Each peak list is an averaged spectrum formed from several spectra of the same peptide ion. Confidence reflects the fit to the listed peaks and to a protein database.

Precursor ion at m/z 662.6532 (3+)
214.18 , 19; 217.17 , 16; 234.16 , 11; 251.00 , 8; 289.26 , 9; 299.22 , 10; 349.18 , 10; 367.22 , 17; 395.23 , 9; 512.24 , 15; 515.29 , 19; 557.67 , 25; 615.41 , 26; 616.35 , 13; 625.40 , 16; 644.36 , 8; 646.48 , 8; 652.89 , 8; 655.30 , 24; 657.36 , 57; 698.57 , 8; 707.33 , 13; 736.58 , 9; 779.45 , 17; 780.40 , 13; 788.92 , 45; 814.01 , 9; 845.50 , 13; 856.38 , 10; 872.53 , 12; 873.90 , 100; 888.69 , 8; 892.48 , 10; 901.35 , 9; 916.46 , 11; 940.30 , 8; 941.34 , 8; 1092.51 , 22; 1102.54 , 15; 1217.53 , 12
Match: NAIDKNLDGEYQLYDSK (prob. 0.99)
Elemental formula: C86H132N22O32 | Calculated monoisotopic mass: 1984.9378 Da | Intensity explained: 18% | Cleavages seen: 9 of 16 | Taxon: Escherichia coli
Fragment ions:
234.16 → y2
349.18 → y3
512.24 → y4
625.40 → y5
916.46 → y7
1102.54 → y9
1217.53 → y10
901.35 → y15²⁺
299.22 → b3
217.17 → y2-NH3

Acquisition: The sample comes from Escherichia coli. How were the ions fragmented? By HCD. Fragments were measured at unit resolution, so match them within 0.5 m/z.